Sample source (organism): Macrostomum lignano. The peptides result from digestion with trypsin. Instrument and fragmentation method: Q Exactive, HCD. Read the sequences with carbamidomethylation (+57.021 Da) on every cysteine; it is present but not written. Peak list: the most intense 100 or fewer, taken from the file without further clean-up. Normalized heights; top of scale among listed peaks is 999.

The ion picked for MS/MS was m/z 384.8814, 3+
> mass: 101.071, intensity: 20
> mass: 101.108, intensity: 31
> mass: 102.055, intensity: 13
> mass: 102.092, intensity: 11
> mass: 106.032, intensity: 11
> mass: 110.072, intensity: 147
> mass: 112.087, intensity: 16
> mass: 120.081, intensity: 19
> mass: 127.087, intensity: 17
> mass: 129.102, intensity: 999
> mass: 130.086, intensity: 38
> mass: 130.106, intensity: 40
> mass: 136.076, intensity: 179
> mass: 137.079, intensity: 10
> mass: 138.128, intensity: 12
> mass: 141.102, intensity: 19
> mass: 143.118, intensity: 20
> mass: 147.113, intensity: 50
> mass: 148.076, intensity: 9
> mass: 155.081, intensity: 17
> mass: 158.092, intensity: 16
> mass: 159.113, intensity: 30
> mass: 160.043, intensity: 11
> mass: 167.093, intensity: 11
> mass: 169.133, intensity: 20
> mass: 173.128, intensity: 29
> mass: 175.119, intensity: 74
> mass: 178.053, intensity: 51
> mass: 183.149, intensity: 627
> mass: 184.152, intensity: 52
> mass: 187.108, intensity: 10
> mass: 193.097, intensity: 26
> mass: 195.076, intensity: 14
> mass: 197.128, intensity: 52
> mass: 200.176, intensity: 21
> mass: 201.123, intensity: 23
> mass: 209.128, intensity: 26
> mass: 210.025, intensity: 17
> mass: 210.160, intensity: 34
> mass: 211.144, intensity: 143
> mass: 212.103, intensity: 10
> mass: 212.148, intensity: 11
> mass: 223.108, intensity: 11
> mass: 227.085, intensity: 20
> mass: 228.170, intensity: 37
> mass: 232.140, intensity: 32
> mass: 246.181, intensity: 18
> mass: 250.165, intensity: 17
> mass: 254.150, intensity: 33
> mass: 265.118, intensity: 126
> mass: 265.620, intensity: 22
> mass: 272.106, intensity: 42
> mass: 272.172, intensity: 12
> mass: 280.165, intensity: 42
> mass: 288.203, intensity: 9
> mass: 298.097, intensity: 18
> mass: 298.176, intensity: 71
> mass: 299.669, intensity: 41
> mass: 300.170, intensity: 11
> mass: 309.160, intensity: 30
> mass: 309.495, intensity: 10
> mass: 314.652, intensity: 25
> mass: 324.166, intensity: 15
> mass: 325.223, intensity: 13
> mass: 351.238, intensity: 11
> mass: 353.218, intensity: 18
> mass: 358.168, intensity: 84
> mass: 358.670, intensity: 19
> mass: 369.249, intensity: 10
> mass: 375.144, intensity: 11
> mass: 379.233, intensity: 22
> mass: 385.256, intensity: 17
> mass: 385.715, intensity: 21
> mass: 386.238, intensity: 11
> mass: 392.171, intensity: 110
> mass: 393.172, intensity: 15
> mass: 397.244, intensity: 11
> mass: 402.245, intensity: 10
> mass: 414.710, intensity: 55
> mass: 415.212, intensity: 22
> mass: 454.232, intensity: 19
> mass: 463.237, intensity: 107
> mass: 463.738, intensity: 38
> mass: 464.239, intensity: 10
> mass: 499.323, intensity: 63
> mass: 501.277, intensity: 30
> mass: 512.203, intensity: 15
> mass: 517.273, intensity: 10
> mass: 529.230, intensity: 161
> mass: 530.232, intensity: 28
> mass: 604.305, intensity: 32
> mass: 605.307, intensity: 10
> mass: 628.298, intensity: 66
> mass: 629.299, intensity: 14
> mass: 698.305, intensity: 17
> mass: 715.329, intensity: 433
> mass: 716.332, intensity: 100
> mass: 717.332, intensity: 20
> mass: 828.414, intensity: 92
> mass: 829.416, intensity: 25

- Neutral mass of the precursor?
  1151.622 Da, where the mass equals 3 times (m/z − 1.00728).

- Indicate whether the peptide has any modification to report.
  No modification to report.

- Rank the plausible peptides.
  KVPISVHCGR (prob. 0.99)

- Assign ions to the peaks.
  101.108 -> a1+; 110.072 -> imm(H); 112.087 -> imm(R-NH3); 158.092 -> y1-NH3+; 175.119 -> y1+; 200.176 -> a2+; 210.160 -> b2-H2O+; 211.144 -> b2-NH3+; 212.148 -> b2-NH3+ 13C; 228.170 -> b2+; 232.140 -> y2+; 265.118 -> y4++; 265.620 -> y4++ 13C; 280.165 -> internal-PIS-H2O; 298.176 -> internal-PIS; 309.160 -> y8+++; 309.495 -> y8+++ 13C; 314.652 -> y5++; 324.166 -> internal-SVH; 325.223 -> b3+; 358.168 -> y6++; 358.670 -> y6++ 13C; 375.144 -> y3-NH3+; 392.171 -> y3+; 393.172 -> y3+ 13C; 397.244 -> internal-VPIS; 414.710 -> y7++; 415.212 -> y7++ 13C; 454.232 -> y8-H2O++; 463.237 -> y8++; 463.738 -> y8++ 13C; 464.239 -> y8++ 13C2; 512.203 -> y4-NH3+; 529.230 -> y4+; 530.232 -> y4+ 13C; 628.298 -> y5+; 629.299 -> y5+ 13C; 698.305 -> y6-NH3+; 715.329 -> y6+; 716.332 -> y6+ 13C; 717.332 -> y6+ 13C2; 828.414 -> y7+; 829.416 -> y7+ 13C